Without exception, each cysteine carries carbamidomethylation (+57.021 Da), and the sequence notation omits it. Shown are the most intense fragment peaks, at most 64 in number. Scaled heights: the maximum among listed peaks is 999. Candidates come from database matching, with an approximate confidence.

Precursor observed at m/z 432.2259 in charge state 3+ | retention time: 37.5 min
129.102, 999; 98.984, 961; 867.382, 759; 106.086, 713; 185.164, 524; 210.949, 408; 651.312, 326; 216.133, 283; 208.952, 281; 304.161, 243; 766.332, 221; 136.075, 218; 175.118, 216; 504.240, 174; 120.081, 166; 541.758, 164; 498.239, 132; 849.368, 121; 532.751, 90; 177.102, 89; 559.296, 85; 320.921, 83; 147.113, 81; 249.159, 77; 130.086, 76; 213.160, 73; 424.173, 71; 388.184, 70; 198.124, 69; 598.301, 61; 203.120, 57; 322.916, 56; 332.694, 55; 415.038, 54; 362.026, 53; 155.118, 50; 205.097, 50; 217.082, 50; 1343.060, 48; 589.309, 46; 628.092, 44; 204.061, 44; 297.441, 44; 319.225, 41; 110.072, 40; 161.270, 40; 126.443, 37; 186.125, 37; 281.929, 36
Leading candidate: VISKTDFAEER (secure)
Mods: none
Elemental formula: C56H91N15O20
Intensity explained: 38%
Backbone bonds with an ion: 9 of 10
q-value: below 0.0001
Residues whose order the peaks leave open: A8-E9
Peak identities: 175.118 -> y1, 304.161 -> y2, 504.240 -> y4, 651.312 -> y5, 766.332 -> y6, 867.382 -> y7, 498.239 -> y8^2, 541.758 -> y9^2, 598.301 -> y10^2, 213.160 -> b2, 849.368 -> y7-H2O, 532.751 -> y9-H2O^2, 185.164 -> a2, 120.081 -> imm(F)

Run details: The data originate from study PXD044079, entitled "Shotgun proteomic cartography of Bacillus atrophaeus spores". The sample material stems from Bacillus atrophaeus ATCC 9372. The sample: strain: ATCC 9372; material: spores; extract: SDS-PAGE single band, trypsin digest. The proteins were cleaved with trypsin. MS used: Q Exactive HF.